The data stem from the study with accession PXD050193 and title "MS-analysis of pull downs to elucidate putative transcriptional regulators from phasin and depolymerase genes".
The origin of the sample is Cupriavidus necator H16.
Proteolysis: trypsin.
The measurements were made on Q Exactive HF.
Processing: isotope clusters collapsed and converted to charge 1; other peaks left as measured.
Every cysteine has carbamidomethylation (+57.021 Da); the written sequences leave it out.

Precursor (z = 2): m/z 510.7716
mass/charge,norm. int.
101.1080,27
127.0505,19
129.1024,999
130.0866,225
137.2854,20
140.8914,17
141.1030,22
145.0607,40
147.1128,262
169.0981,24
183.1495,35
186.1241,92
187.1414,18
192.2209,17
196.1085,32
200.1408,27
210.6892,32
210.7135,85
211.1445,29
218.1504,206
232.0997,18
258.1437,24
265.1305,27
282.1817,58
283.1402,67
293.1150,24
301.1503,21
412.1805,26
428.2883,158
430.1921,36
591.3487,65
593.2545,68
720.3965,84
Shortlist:
- DGKEYPLAK: 0.99
Modifications: none; Molecular formula: C46H73N11O15; Calculated mass: 1019.5288 Da; Mass error: -0.1 ppm; Matched intensity: 89%; Cleavages seen: 5 of 8; Protein match: Large ribosomal subunit protein bL31B (rpmE2, Q0K929); Residues: 38-46; Taxon: Cupriavidus necator
Assignments:
129.1024 y1-H2O
147.1128 y1
130.0866 y1-NH3
218.1504 y2
428.2883 y4
186.1241 GK internal
720.3965 y6
593.2545 b5
283.1402 b3-H2O
591.3487 y5
282.1817 PLA internal
145.0607 a2
430.1921 b4
183.1495 PL-CO internal
211.1445 PL internal
200.1408 y2-H2O
101.1080 immonium K
412.1805 b4-H2O
293.1150 EY internal
258.1437 KE internal
301.1503 b3